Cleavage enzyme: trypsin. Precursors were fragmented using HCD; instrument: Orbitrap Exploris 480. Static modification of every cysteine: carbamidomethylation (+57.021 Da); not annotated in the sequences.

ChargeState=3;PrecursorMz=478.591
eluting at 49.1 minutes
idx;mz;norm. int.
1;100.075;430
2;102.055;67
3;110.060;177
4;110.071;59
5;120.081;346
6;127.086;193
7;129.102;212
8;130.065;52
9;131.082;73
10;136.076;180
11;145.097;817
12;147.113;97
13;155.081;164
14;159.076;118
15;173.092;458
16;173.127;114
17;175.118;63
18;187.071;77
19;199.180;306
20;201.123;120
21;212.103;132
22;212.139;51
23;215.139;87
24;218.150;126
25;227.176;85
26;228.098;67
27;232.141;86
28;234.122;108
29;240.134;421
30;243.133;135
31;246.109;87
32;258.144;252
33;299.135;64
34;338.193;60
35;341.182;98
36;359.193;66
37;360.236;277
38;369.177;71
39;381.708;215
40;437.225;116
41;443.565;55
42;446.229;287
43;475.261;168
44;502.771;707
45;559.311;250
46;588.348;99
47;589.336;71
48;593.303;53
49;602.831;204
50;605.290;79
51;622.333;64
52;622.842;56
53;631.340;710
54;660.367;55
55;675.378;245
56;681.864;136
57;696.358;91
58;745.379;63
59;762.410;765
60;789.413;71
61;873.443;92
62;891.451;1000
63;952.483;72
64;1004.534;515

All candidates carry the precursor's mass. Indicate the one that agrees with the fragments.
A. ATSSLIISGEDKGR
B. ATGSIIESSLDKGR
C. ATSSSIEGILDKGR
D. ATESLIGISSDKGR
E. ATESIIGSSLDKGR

The answer is B, ATGSIIESSLDKGR.

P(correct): 0.99
Fragment annotation:
ion	m/z
imm. E	102.055
internal TG-CO	131.082
a2	145.097
b2-H2O	155.081
internal TG	159.076
b2	173.092
internal SI-CO	173.127
y1	175.118
internal II-CO	199.180
internal SI	201.123
b3-H2O	212.103
internal IE-CO	215.139
internal II	227.176
internal TGS-H2O	228.098
y2	232.141
internal GSI-H2O	240.134
internal IE	243.133
internal TGS	246.109
internal GSI	258.144
b4-H2O	299.135
y6²⁺	338.193
internal TGSI	359.193
y3	360.236
y7²⁺	381.708
y8-H2O²⁺	437.225
y8²⁺	446.229
y4	475.261
y9²⁺	502.771
y10²⁺	559.311
y5	588.348
b12-NH3²⁺	593.303
y11²⁺	602.831
y12-H2O²⁺	622.333
y12²⁺	631.340
y6	675.378
y13²⁺	681.864
y7-NH3	745.379
y7	762.410
y8-H2O	873.443
y8	891.451
y9	1004.534